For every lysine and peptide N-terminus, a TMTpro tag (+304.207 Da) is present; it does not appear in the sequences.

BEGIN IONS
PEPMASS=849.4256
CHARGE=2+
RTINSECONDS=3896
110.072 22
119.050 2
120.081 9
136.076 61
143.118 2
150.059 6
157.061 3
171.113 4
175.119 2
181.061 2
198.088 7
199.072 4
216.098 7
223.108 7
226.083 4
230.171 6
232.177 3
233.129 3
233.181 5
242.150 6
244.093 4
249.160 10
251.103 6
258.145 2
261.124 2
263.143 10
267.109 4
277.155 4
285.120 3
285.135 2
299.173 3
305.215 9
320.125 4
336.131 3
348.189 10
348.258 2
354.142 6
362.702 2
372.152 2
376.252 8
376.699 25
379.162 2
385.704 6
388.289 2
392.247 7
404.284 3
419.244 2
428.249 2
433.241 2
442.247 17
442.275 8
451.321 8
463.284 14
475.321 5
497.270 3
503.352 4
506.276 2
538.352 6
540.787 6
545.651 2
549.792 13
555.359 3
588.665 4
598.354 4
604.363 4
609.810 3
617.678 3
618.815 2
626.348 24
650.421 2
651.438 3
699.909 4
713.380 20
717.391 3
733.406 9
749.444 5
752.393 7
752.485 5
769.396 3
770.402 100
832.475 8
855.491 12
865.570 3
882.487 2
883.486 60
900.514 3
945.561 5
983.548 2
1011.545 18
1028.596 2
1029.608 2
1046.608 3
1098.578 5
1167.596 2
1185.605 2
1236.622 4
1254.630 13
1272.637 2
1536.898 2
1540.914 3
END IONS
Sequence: SAYSGLQSSSYLM (secure, 99%)
Mods: only the fixed ones | Cleavages seen: 12 of 12 | Termini: one end was not made by the enzyme
Marked peaks: Imm-Y (136.076), internal-GL-CO (143.118), y1 (150.059), internal-GL (171.113), internal-QS-H2O (198.088), internal-QS (216.098), internal-YS-CO (223.108), internal-LQ (242.150), internal-YL-CO (249.160), internal-YS (251.103), internal-SGL (258.145), y2 (263.143), internal-YL (277.155), internal-GLQ (299.173), whole tag (305.215), internal-AYSG (379.162), b1 (392.247), b2 (463.284), a3 (598.354), b3 (626.348), b4 (713.380), b5-H2O (752.393), b5 (770.402), a6 (855.491), b6 (883.486), a7 (983.548), b7 (1011.545), b8 (1098.578), b9-H2O (1167.596), b9 (1185.605), b10-H2O (1254.630), b10 (1272.637)

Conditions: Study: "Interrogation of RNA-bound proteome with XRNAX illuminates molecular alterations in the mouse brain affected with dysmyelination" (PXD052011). Sample species: Mus musculus. The sample: material: whole brain. The protease here was trypsin. Recorded with HCD fragmentation (instrument: Q Exactive HF-X).